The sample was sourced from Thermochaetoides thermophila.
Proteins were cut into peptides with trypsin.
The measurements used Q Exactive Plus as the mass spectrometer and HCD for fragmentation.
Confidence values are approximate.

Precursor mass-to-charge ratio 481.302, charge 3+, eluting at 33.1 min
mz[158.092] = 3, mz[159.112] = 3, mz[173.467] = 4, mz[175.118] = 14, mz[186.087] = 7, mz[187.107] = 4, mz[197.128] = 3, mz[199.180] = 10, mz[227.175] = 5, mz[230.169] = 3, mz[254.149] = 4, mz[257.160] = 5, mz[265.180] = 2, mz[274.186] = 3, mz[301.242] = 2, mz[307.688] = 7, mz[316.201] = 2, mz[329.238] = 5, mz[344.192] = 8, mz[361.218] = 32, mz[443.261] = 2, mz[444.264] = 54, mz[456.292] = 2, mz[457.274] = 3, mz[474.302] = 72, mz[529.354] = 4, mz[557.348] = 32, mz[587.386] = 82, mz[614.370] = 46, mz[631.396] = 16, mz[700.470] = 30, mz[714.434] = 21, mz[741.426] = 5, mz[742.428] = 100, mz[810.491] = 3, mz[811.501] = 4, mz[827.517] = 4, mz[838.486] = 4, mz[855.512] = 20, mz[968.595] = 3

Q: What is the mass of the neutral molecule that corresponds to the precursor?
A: The calculation (m/z − 1.00728) × 3 returns 1440.884 Da.

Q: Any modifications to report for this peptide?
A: Affirmative: a TMT 6/10/11-plex tag on the N-terminus.

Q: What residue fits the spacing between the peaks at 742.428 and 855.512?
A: The spacing of 113.084 matches leucine or isoleucine (L/I), whose residue mass is 113.084.

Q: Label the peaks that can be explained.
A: y1 +R at 175.118 | y2 +V at 274.186 | y3 +S at 361.218 | y4 +I at 474.302 | y5 +L at 587.386 | y6 +I at 700.470 | b1 +(tmt)-V at 329.238 | b2 +D at 444.264 | b3 +I at 557.348 | b4 +G at 614.370 | b5 +Q at 742.428 | b6 +I at 855.512 | b7 +L at 968.595 | y1-NH3 at 158.092 | y2-NH3 at 257.160 | y3-NH3 at 344.192 | y4-H2O at 456.292 | y4-NH3 at 457.274 | y7-NH3 at 811.501 | b6-NH3 at 838.486 | a1 at 301.242 | a3 at 529.354 | a5 at 714.434 | a6 at 827.517 | internal-SV-CO at 159.112 | internal-GQ at 186.087 | internal-SV at 187.107 | internal-IL-CO at 199.180 | internal-IL at 227.175 | whole tag at 230.169

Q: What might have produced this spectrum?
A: (tmt)-VDIGQILISVR [high]

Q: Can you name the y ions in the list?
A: y1, y2, y3, y4, y5 and y6.

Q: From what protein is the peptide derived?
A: 60S ribosomal protein L10-like protein (CTHT_0063830, G0SEI1, Chaetomium thermophilum), residues 129 to 139.

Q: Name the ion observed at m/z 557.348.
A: Assignment for m/z 557.348: b3, i.e. the first 3 residues (VDI), charge 1+.

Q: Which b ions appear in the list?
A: b1, b2, b3, b4, b5, b6 and b7.